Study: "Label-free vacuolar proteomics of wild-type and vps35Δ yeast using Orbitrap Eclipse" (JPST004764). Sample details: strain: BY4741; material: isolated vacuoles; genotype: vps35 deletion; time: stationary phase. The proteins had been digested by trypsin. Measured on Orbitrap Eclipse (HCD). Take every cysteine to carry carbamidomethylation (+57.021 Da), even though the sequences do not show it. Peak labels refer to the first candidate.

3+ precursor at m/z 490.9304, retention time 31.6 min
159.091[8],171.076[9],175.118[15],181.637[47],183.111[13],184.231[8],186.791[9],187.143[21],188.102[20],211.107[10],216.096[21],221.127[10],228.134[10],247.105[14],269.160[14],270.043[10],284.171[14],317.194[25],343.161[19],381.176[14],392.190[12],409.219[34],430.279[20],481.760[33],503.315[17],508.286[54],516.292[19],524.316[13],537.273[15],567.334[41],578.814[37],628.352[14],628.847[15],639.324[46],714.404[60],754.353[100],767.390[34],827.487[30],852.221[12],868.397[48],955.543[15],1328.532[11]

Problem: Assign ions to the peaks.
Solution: 175.118 y1, 317.194 y3, 430.279 y4, 567.334 y5, 284.171 y5^2, 714.404 y6, 827.487 y7, 955.543 y9, 578.814 y11^2, 628.352 y12^2, 216.096 b2, 188.102 a2

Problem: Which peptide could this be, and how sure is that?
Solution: NTVSNGALFHIAAR - very strong, 99%
Likely interfering peptide: LNDMVSFR, 2+, precursor 491.24. Ions: 228.134 b2, 343.161 b3, 409.219 y3, 508.286 y4, 639.324 y5, 754.353 y6, 868.397 y7